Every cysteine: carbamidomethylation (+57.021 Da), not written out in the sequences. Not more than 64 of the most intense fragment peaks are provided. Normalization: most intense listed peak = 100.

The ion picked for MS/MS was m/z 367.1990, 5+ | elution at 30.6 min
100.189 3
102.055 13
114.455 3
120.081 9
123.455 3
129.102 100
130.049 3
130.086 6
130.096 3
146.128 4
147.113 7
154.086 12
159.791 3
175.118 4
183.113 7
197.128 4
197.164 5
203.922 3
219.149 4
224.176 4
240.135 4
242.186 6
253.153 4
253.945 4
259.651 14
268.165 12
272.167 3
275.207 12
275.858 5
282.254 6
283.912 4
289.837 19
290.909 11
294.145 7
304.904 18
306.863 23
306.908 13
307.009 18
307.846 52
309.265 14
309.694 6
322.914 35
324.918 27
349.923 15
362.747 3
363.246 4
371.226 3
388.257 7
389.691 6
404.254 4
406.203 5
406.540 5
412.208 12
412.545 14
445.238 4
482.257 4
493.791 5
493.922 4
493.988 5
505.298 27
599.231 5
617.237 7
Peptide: KIEQVDKEDEITEKK
Conf.: 0.99
Theoretical neutral mass: 1830.9575 Da; Error: +0.6 ppm; Intensity explained: 34%; Backbone bonds with an ion: 9 of 14; Measured neutral mass: 1830.959 Da; Residues whose order the peaks leave open: K1-I2, D6-E10
Peak assignments: 129.10 is y(1)-H2O; 505.30 is y(4); 412.55 is y(10)^3+ isotope; 102.06 is Imm-E; 275.21 is y(2); 412.21 is y(10)^3+; 147.11 is y(1); 130.09 is y(1)-NH3; 242.19 is b(2); 309.69 is y(5)^2+; 482.26 is b(4)-NH3; 253.15 is y(4)^2+; 404.25 is y(3); 224.18 is b(2)-H2O; 445.24 is y(11)^3+; 371.23 is b(3)

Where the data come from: Sample origin: Homo sapiens. Sample conditions: clinical group: acute myeloid leukemia; method: Q Exactive LC-MS/MS. The digesting enzyme was trypsin. The technique used to fragment the peptides was HCD.